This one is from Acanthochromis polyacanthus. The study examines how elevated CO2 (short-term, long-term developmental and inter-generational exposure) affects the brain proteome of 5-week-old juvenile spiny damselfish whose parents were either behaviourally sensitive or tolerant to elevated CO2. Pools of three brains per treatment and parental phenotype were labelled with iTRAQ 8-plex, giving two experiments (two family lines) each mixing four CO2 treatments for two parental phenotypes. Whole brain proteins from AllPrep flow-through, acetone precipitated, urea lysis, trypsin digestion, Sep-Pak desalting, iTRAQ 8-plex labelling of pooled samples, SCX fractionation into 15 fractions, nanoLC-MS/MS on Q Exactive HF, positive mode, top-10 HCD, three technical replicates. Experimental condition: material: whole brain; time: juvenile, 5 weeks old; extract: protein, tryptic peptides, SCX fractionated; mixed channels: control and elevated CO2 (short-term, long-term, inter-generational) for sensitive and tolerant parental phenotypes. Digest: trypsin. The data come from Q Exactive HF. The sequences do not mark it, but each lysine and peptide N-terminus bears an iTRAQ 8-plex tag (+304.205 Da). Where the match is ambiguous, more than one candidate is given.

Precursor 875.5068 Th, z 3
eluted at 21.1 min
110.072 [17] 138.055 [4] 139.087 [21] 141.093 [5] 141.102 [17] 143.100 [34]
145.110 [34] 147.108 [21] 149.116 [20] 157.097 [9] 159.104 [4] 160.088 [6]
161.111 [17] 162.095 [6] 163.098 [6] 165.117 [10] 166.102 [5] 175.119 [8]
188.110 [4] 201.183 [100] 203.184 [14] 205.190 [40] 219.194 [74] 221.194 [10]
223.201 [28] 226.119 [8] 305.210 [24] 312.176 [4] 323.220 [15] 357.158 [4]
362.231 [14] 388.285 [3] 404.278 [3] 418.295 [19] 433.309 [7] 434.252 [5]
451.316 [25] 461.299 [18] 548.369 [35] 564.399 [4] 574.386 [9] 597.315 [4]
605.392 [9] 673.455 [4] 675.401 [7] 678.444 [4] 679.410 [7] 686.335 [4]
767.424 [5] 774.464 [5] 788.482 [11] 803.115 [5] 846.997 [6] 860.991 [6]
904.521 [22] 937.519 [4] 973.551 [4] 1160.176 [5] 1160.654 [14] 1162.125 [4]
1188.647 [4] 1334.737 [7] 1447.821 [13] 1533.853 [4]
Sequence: GVIVDKEFSHPQMPK - very strong
Modifications: only the fixed ones
Elemental formula: C98[13C]21H194N29[15N]3O31S
Mass error: +2.3 ppm
Intensity explained: 24%
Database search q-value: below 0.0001
Neutral mass: 2623.499 Da
Residues the ladder does not order: K6-H10, P11-Q12
Explained peaks:
- 451.316: y1 +K
- 548.369: y2 +P
- 679.410: y3 +M
- 904.521: y5 +PQ
- 362.231: b1 +G
- 461.299: b2 +V
- 574.386: b3 +I
- 673.455: b4 +V
- 788.482: b5 +D
- 860.991: b10²⁺
- 973.551: b12²⁺ +PQ
- 433.309: a2
- 357.158: internal PQM
- 110.072: H immonium
- 305.210: cleaved tag